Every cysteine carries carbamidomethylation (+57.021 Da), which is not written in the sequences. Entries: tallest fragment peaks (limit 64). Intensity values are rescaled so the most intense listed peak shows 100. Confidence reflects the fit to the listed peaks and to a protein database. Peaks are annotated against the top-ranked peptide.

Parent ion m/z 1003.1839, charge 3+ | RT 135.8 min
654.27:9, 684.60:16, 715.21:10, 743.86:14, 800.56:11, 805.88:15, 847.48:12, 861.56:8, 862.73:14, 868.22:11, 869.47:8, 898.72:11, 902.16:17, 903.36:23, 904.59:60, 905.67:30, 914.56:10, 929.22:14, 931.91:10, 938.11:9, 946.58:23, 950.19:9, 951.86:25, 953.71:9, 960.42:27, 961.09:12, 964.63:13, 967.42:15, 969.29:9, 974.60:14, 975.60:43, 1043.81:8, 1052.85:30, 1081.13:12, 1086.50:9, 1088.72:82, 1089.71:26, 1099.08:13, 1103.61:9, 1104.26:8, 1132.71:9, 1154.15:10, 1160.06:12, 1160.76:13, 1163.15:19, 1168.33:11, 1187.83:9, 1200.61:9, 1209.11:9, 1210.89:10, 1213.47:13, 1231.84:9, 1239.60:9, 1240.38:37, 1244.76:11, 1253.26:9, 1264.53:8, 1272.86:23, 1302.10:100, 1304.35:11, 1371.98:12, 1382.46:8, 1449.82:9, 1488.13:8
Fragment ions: 684.60 is y6, 847.48 is y7, 902.16 is b17-H2O^2 or y17-H2O^2, 904.59 is y8, 905.67 is y8+i, 946.58 is b9, 960.42 is b18^2 or y27^3, 975.60 is y9, 1043.81 is b20-H2O^2, 1052.85 is b20^2, 1081.13 is b21^2, 1088.72 is y10, 1089.71 is y10+i, 1187.83 is y11, 1244.76 is y12, 1253.26 is y24^2, 1302.10 is y25^2
Candidates:
* EYIPSVEAGLKDAM(+15.99)ENGVLAGYPLIDVK [0.99]
Mods: oxidation on M14; Calculated mass: 3006.5260 Da; Error: +1.3 ppm; Bonds covered: 10 of 27; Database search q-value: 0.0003; Stretches of unproven order: E1-I3, S5-G9, L10-N16, P23-K28

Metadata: Species sampled: Staphylococcus aureus subsp. aureus str. Newman. The protein sample was treated with trypsin for digestion. The spectra were recorded with CID fragmentation. Fragments were measured at unit resolution, so match them within 0.5 m/z.